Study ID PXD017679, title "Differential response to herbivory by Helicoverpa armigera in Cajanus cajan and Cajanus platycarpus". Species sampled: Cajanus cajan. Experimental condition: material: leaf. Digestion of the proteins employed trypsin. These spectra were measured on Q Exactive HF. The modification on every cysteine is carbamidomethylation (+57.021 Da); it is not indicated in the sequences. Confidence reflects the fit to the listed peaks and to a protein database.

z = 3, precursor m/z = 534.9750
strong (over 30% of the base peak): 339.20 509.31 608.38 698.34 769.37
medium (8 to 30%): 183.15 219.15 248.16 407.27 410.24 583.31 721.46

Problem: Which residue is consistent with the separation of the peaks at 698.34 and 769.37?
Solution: The gap amounts to 71.03; the matching residue is alanine (A) at residue mass 71.04.

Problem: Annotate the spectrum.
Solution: 248.16 = y2 +TK | 583.31 = y5 +SFT | 698.34 = y6 +D | 769.37 = y7 +A | 509.31 = b5 | 608.38 = b6 +V | 721.46 = b7 +L | 339.20 = PLQ internal | 410.24 = PLQA internal

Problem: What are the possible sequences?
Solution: VPLQAVLLADSFTTK
How sure: 0.99

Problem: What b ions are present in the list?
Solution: b5, b6 and b7.

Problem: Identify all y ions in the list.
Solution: y2, y5, y6 and y7.